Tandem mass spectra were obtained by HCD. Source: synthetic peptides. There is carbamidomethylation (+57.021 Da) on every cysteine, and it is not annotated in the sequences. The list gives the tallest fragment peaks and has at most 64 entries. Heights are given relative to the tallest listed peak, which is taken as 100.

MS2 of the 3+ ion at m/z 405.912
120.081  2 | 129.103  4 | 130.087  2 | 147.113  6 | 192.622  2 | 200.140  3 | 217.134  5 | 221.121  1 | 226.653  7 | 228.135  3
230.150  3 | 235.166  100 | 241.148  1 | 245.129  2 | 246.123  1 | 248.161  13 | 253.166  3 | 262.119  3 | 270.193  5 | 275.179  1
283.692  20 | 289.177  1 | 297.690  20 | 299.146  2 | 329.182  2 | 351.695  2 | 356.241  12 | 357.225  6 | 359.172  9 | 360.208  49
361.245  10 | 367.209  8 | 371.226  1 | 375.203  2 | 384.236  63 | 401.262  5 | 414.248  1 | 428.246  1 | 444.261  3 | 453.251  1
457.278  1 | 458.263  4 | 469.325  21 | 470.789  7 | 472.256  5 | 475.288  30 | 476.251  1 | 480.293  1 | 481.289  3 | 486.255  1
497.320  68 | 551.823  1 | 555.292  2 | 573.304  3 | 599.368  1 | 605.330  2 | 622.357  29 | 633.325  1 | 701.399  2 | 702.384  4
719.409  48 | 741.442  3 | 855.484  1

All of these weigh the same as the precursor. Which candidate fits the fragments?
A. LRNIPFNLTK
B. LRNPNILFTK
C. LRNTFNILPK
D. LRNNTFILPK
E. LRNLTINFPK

LRNIPFNLTK, option A. Ion matches (b and y): 17 for A, 8 for B, 5 for C, 5 for D and 8 for E.

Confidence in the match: almost certain
What each peak is: imm F (120.081) | y1-H2O (129.103) | y1-NH3 (130.087) | y1 (147.113) | b3 2+ (192.622) | int(NI-CO) (200.140) | int(PF-CO) (217.134) | int(NI) (228.135) | y2-H2O (230.150) | int(PF) (245.129) | y2 (248.161) | b2-NH3 (253.166) | int(FN) (262.119) | b2 (270.193) | b5-NH3 2+ (289.177) | b5 2+ (297.690) | int(NLT) (329.182) | y6-NH3 2+ (351.695) | a3 (356.241) | int(PFN) (359.172) | y6 2+ (360.208) | y3 (361.245) | b3-NH3 (367.209) | b6 2+ (371.226) | int(FNL) (375.203) | b3 (384.236) | b7 2+ (428.246) | y4-H2O (457.278) | y4-NH3 (458.263) | a4 (469.325) | int(NIPF) (472.256) | y4 (475.288) | int(FNLT) (476.251) | b4-NH3 (480.293) | int(RNIP) (481.289) | b4 (497.320) | y9 2+ (551.823) | int(PFNLT) (573.304) | y5-NH3 (605.330) | y5 (622.357) | y6-H2O (701.399) | y6-NH3 (702.384) | y6 (719.409) | b6 (741.442) | b7 (855.484)